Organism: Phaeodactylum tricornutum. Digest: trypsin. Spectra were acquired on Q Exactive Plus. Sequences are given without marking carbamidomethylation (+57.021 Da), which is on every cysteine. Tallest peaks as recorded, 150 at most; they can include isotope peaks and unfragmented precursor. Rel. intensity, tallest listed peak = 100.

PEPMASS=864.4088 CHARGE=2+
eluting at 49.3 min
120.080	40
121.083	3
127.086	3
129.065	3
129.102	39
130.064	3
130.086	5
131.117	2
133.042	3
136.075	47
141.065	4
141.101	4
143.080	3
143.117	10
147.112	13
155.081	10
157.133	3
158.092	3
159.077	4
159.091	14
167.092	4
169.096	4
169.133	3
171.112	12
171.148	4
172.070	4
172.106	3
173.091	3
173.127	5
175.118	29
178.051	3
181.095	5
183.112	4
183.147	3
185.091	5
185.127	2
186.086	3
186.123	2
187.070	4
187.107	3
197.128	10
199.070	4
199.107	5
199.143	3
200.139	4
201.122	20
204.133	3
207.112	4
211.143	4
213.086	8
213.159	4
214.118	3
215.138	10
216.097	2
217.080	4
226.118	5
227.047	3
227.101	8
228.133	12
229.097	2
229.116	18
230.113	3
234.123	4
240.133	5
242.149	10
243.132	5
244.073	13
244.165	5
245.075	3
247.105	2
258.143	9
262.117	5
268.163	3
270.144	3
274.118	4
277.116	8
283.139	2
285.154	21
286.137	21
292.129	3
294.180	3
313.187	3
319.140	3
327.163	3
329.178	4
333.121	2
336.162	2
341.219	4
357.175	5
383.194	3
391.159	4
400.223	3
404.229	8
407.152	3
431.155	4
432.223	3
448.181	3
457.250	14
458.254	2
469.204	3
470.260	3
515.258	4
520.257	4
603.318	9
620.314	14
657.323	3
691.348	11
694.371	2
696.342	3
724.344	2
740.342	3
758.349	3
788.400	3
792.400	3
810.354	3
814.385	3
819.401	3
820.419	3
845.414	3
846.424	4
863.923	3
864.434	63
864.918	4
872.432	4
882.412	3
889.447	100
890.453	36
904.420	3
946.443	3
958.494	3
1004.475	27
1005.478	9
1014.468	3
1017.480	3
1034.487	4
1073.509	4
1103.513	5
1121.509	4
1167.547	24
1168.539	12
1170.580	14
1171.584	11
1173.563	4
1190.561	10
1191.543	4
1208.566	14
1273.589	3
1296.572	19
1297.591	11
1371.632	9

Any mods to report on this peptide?
No.

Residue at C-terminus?
Arginine (R).

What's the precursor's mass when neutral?
Evaluating 2 × (m/z − 1.00728) gives 1726.803 Da.

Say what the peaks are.
175.118 → y1
457.250 → y4
620.314 → y5
691.348 → y6
792.400 → y7
889.447 → y8
1004.475 → y9
1167.547 → y10
1296.572 → y11
171.112 → b2
285.154 → b3
432.223 → b4
158.092 → y1-17
143.117 → a2
404.229 → a4
127.086 → int GP-28
155.081 → int GP
172.070 → int GN
173.091 → int TA
181.095 → int PT-18
185.091 → int DP-28
199.107 → int PT
213.086 → int DP
226.118 → int PQ
234.123 → int NF-28
262.117 → int NF
270.144 → int PTA
277.116 → int FE
283.139 → int GPQ
292.129 → int AYG
319.140 → int GNF
391.159 → int NFE
448.181 → int GNFE
120.080 → F immonium
136.075 → Y immonium
121.083 → F immonium isotope
458.254 → y4 isotope
890.453 → y8 isotope
1005.478 → y9 isotope

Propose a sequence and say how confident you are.
  IGNFEYDPTAYGPQR (99%)

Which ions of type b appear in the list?
b2, b3 and b4.

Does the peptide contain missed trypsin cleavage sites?
Count: 0.

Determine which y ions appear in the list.
y1, y4, y5, y6, y7, y8, y9, y10 and y11.